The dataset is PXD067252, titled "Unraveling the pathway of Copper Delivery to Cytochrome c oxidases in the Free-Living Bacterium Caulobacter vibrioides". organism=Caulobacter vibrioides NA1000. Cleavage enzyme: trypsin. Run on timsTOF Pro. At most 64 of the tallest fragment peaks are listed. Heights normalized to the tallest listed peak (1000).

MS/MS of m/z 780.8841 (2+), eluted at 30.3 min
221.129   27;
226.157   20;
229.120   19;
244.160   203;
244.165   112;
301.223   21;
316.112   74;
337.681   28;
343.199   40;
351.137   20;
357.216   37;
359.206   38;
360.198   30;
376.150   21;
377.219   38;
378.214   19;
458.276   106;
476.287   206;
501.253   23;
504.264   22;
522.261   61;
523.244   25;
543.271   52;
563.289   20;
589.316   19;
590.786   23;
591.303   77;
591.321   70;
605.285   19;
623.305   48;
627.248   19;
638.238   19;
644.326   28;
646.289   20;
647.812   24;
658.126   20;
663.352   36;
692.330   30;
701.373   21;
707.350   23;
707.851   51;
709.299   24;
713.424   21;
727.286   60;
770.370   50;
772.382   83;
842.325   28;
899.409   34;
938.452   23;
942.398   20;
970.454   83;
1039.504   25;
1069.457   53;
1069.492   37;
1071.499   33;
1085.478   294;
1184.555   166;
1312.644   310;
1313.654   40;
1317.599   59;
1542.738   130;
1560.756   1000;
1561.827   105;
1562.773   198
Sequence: FTKVDAEFTYDPK - almost certain, 99%
Calculated monoisotopic mass: 1559.7508 Da
Error: +1.8 ppm
Explained intensity: 64%
Backbone bonds with an ion: 10 of 12
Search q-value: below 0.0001
Protein: YceI-family periplasmic protein (CCNA_03503, A0A0H3CBR8)
Position in protein: 69-81
Organism: Caulobacter vibrioides
Neutral mass: 1559.754 Da
Fragment annotation:
221.129   27 a2+;
226.157   20 y2-H2O+;
229.120   19 ?;
244.160   203 ?;
244.165   112 y2+;
301.223   21 ?;
316.112   74 internal DAE;
337.681   28 ?;
343.199   40 internal KVD;
351.137   20 ?;
357.216   37 ?;
359.206   38 b3-H2O+;
360.198   30 ?;
376.150   21 internal YDP;
377.219   38 b3+;
378.214   19 ?;
458.276   106 b4-H2O+;
476.287   206 b4+;
501.253   23 ?;
504.264   22 ?;
522.261   61 y4+;
523.244   25 ?;
543.271   52 ?;
563.289   20 ?;
589.316   19 ?;
590.786   23 ?;
591.303   77 ?;
591.321   70 b5+;
605.285   19 y5-H2O+;
623.305   48 y5+;
627.248   19 ?;
638.238   19 ?;
644.326   28 ?;
646.289   20 ?;
647.812   24 y11-H2O++;
658.126   20 ?;
663.352   36 ?;
692.330   30 ?;
701.373   21 ?;
707.350   23 y12++;
707.851   51 ?;
709.299   24 ?;
713.424   21 ?;
727.286   60 ?;
770.370   50 y6+;
772.382   83 ?;
842.325   28 ?;
899.409   34 y7+;
938.452   23 b8+;
942.398   20 ?;
970.454   83 y8+;
1039.504   25 b9+;
1069.457   53 ?;
1069.492   37 ?;
1071.499   33 ?;
1085.478   294 y9+;
1184.555   166 y10+;
1312.644   310 y11+;
1313.654   40 y11+ M+1;
1317.599   59 b11+;
1542.738   130 ?;
1560.756   1000 parent+;
1561.827   105 ?;
1562.773   198 ?